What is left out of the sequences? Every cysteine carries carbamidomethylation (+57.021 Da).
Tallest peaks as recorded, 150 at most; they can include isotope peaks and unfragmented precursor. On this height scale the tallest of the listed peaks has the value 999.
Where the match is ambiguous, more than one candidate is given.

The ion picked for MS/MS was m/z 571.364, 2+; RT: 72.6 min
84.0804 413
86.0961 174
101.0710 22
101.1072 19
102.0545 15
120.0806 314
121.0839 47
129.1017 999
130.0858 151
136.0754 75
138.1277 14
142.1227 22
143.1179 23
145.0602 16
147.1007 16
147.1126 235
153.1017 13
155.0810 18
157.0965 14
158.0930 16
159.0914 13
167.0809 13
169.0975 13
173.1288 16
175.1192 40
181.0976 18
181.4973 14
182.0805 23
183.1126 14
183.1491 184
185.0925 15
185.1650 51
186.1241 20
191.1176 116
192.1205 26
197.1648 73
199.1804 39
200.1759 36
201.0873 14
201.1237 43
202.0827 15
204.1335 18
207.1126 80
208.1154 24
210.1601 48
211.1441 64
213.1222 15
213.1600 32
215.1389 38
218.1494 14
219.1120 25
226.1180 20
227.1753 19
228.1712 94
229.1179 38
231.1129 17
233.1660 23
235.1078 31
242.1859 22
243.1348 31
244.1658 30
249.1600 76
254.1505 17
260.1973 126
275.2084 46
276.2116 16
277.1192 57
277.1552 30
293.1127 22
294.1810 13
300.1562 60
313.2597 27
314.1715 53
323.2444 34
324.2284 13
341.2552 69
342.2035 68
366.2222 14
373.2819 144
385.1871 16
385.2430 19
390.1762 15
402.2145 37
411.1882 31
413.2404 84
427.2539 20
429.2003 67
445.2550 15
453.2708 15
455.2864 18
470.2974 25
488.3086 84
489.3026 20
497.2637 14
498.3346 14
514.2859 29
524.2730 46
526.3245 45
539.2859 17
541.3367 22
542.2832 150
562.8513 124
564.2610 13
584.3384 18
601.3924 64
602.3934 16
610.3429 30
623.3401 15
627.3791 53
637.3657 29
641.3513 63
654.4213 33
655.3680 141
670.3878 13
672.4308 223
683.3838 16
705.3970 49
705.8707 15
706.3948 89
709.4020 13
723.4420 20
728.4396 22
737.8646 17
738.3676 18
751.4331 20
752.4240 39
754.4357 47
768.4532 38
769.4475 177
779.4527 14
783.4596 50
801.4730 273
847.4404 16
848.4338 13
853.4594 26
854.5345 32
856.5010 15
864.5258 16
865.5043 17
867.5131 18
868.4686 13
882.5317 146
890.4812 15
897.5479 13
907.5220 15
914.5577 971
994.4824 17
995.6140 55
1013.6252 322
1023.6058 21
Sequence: KVLEALDLLK (99%)
Modified residues: none
Calculated mass: 1140.7118 Da
Intensity explained: 66%
Backbone bonds with an ion: 9 of 9
Taxon: Pisum sativum
Neutral mass: 1140.713 Da
Fragment assignments:
y1+	147.1126
y2+	260.1973
y3+	373.2819
y4+	488.3086
y5+	601.3924
y6+	672.4308
y7+	801.4730
y8+	914.5577
y9+	1013.6252
b2+	228.1712
b3+	341.2552
b4+	470.2974
b5+	541.3367
b6+	654.4213
b7+	769.4475
b8+	882.5317
b9+	995.6140
y1-H2O+	129.1017
y1-NH3+	130.0858
y2-H2O+	242.1859
y7-H2O+	783.4596
b2-H2O+	210.1601
b2-NH3+	211.1441
b3-H2O+	323.2444
b3-NH3+	324.2284
b4-NH3+	453.2708
b7-H2O+	751.4331
b7-NH3+	752.4240
b8-H2O+	864.5258
b8-NH3+	865.5043
b9-H2O++	489.3026
a1+	101.1072
a2+	200.1759
a3+	313.2597
a8+	854.5345
precursor-NH3++	562.8513
internal VL-CO	185.1650
internal LL-CO	199.1804
internal EA	201.0873
internal LD-CO	201.1237
internal VL	213.1600
internal LE-CO	215.1389
internal LL	227.1753
internal LD	229.1179
internal LE	243.1348
internal ALD	300.1562
internal LEA	314.1715
internal VLE	342.2035
internal VLEA	413.2404
internal LEAL	427.2539
internal EALD	429.2003
internal LDLL	455.2864
immonium K-NH3	84.0804
immonium L/I	86.0961
immonium E	102.0545
y5+ 13C	602.3934

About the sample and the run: Sample organism: Lathyrus oleraceus. Sample conditions: material: chloroplast membrane fraction; extract: sucrose gradient membrane fraction, in-gel tryptic digest. Proteins were subjected to digestion with trypsin. Note that the instrument was Orbitrap Eclipse.